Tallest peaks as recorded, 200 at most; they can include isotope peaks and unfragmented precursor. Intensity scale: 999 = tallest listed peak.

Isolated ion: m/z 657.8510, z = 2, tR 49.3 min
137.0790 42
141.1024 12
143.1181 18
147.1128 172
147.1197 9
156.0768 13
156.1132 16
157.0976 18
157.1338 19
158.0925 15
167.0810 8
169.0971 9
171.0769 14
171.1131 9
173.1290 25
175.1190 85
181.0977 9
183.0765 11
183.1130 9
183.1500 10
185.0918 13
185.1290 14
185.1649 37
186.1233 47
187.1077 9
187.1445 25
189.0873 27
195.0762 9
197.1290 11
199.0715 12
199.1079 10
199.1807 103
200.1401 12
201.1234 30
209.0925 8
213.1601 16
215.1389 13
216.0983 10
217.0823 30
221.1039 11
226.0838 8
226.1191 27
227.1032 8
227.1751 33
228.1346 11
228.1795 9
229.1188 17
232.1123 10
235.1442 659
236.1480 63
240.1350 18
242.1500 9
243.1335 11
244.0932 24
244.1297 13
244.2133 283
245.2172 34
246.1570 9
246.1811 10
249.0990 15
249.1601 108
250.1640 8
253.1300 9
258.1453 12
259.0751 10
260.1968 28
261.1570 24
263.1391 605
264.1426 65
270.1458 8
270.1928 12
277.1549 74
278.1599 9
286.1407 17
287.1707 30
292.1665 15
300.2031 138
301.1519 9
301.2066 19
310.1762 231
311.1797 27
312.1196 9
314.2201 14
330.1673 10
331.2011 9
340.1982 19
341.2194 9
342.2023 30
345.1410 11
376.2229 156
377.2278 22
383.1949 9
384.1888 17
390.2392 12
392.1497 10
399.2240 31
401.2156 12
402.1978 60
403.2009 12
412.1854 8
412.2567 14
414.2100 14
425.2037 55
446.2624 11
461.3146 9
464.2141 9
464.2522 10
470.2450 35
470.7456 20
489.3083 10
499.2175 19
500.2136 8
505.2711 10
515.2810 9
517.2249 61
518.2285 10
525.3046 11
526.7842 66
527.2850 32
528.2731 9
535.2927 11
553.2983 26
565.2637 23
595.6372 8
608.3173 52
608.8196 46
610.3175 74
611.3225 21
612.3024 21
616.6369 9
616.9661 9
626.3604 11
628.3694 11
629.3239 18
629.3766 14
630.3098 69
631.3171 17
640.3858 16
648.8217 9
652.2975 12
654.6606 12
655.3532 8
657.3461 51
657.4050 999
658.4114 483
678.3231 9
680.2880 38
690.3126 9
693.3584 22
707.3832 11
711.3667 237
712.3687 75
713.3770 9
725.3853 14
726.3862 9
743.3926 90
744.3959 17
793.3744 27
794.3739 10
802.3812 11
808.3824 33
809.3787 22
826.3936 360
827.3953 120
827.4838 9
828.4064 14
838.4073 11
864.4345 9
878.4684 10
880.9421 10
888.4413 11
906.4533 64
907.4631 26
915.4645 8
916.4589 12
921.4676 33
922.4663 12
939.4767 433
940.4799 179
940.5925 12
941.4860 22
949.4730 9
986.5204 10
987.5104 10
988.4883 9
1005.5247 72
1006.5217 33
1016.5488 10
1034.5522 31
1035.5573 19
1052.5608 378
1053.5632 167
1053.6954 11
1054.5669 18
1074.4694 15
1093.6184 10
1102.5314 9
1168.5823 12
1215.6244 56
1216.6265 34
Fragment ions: 147.11 is y1 +K | 310.18 is y2 +Y | 425.20 is y3 +D | 553.30 is y4 +K | 610.32 is y5 +G | 711.37 is y6 +T | 826.39 is y7 +D | 939.48 is y8 +L | 470.25 is y8^2 | 1052.56 is y9 +L | 526.78 is y9^2 | 1215.62 is y10 +Y | 608.32 is y10^2 | 263.14 is b2 +VY | 376.22 is b3 +L | 489.31 is b4 +L | 1005.52 is b9 | 1168.58 is b10 +Y | 292.17 is y2-H2O | 535.29 is y4-H2O | 693.36 is y6-H2O | 808.38 is y7-H2O | 921.47 is y8-H2O | 1034.55 is y9-H2O | 987.51 is b9-H2O | 235.14 is a2 | 461.31 is a4 | 186.12 is internal GK | 189.09 is internal DT-CO | 199.07 is internal DT-H2O | 199.18 is internal LL-CO | 201.12 is internal LD-CO | 217.08 is internal DT | 227.18 is internal LL | 229.12 is internal LD | 244.13 is internal KD | 249.16 is internal YL-CO | 277.15 is internal YL | 287.17 is internal TGK | 301.15 is internal GKD | 330.17 is internal LDT | 342.20 is internal LLD | 390.24 is internal YLL | 402.20 is internal DTGK | 464.21 is internal GKDY | 228.18 is internal LL 13C | 236.15 is a2 13C | 250.16 is internal YL-CO 13C | 264.14 is b2 13C | 278.16 is internal YL 13C | 311.18 is y2 13C | 377.23 is b3 13C | 403.20 is internal DTGK 13C | 470.75 is y8^2 13C | 527.29 is y9^2 13C | 608.82 is y10^2 13C | 611.32 is y5 13C | 712.37 is y6 13C | 713.38 is y6 13C2 | 809.38 is y7-H2O 13C | 827.40 is y7 13C | 922.47 is y8-H2O 13C | 940.48 is y8 13C | 941.49 is y8 13C2 | 1006.52 is b9 13C | 1035.56 is y9-H2O 13C | 1053.56 is y9 13C | 1054.57 is y9 13C2 | 1216.63 is y10 13C
Sequence: VYLLDTGKDYK - 99%
Modifications: none
Chemical formula: C61H95N13O19
Share of listed intensity explained: 58%
Backbone bonds with an ion: 10 of 10
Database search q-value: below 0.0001
Organism: Entamoeba histolytica

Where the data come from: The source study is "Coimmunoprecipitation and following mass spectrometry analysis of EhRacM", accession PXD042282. Sampled organism(s): Entamoeba histolytica HM-1:IMSS. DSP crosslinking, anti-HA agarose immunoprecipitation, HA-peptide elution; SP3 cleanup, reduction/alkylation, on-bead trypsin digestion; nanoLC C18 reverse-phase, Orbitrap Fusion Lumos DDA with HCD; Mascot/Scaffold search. Peptides were generated by digestion with trypsin. Note that the instrument was Orbitrap Fusion Lumos.